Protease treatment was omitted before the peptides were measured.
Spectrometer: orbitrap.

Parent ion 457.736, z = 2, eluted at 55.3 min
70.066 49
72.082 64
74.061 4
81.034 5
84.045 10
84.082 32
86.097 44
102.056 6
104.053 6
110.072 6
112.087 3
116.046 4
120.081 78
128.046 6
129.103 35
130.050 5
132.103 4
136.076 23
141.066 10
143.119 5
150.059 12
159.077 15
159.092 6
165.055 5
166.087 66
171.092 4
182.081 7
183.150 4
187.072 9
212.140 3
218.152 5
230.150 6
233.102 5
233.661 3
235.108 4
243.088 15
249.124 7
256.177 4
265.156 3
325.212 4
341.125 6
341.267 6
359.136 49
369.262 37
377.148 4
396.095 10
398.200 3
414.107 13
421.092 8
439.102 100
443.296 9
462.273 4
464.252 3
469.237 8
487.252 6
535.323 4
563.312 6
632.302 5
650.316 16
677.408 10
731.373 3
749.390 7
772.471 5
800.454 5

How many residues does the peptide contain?
A total of 8 residues.

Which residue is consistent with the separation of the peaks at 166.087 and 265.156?
It works out to 99.069, which fits valine (V) (residue mass 99.068).

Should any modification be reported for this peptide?
Negative.

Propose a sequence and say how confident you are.
GETKAYVF [high]

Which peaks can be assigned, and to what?
- 166.087: y1
- 265.156: y2
- 187.072: b2
- 487.252: b5
- 650.316: b6
- 749.390: b7
- 398.200: b4-18
- 469.237: b5-18
- 632.302: b6-18
- 731.373: b7-18
- 159.077: a2
- 462.273: KAYV internal
- 464.252: TKAY internal
- 72.082: Imm-V
- 74.061: Imm-T
- 84.045: Imm-E-18
- 84.082: Imm-K-17
- 102.056: Imm-E
- 120.081: Imm-F
- 136.076: Imm-Y

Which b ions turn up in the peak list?
b2, b5, b6 and b7.

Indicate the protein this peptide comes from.
Tribbles homolog 1 (TRIB1, Q96RU8), residues 152 to 159 (not unique: other genes encoding it, 1).